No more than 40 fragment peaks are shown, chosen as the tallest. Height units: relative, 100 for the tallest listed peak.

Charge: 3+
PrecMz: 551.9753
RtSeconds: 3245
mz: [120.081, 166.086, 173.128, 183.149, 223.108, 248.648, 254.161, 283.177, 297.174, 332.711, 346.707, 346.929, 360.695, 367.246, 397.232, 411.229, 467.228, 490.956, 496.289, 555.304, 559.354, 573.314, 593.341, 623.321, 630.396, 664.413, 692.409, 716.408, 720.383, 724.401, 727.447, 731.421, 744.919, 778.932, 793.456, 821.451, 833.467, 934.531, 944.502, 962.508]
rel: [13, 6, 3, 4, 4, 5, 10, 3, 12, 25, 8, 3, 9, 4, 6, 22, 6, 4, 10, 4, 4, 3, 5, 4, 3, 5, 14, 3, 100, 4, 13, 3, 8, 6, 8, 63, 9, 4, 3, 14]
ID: PLREPVEIPRPFGF [99%]
Formula: C79H120N20O19
Precursor mass error: +0.1 ppm
Matched intensity: 82%
Bonds covered: 10 of 13
Source protein: Testis-specific Y-encoded-like protein 1 (TSPYL1, Q9H0U9)
Position in protein: 421-434
Observed mass: 1652.904 Da
Residues the ladder does not order: L2-R3, P9-R10, P11-F12
Annotation: 166.086 y1 | 223.108 y2 | 467.228 y4 | 720.383 y6 | 360.695 y6^2 | 833.467 y7 | 962.508 y8 | 778.932 y13^2 | 367.246 b3 | 496.289 b4 | 248.648 b4^2 | 593.341 b5 | 297.174 b5^2 | 692.409 b6 | 346.707 b6^2 | 821.451 b7 | 411.229 b7^2 | 934.531 b8 | 716.408 b12^2 | 744.919 b13^2 | 944.502 y8-H2O | 183.149 a2 | 664.413 a6 | 793.456 a7 | 254.161 int(PR) | 555.304 int(PRPFG) | 120.081 Imm-F

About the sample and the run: Sample source (organism): Homo sapiens. MS/MS fragmentation: HCD.